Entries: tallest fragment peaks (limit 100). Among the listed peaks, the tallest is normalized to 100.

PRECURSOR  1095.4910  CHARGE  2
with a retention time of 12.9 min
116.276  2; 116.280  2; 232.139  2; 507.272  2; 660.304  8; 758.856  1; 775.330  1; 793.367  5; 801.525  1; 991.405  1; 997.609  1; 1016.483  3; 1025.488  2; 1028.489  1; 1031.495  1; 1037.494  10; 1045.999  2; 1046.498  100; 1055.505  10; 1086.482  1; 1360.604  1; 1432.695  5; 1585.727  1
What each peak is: 232.139 (y2); 660.304 (y7); 775.330 (y8); 991.405 (y10); 1360.604 (y14); 758.856 (y15(2+)); 507.272 (b2); 1585.727 (y16-H3PO4); 793.367 (y16-H3PO4(2+)); 1432.695 (b11-H3PO4); 1046.498 (p-H3PO4(2+)); 1086.482 (p-H2O(2+))
Possible sequences:
#1 (tmtpro)-SDS(ph)RAQAVSEDAGGNEGR (good, 90%)
Molecular formula: C76[13C]7H138N27[15N]2O38P
Theoretical neutral mass: 2188.9671 Da
Precursor error: +0.2 ppm
Intensity explained: 78%
Bond coverage: 7 of 17
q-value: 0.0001
Stretches of unproven order: S1-D2, A5-V8, S9-E10, A12-E16, G17-R18

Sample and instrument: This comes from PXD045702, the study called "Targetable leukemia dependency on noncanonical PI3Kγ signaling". organism=Homo sapiens. The sample: extract: phosphopeptide enrichment (Fe-NTA). The peptides result from digestion with trypsin. The instrument in this experiment was Orbitrap Fusion Lumos; ions were fragmented by HCD.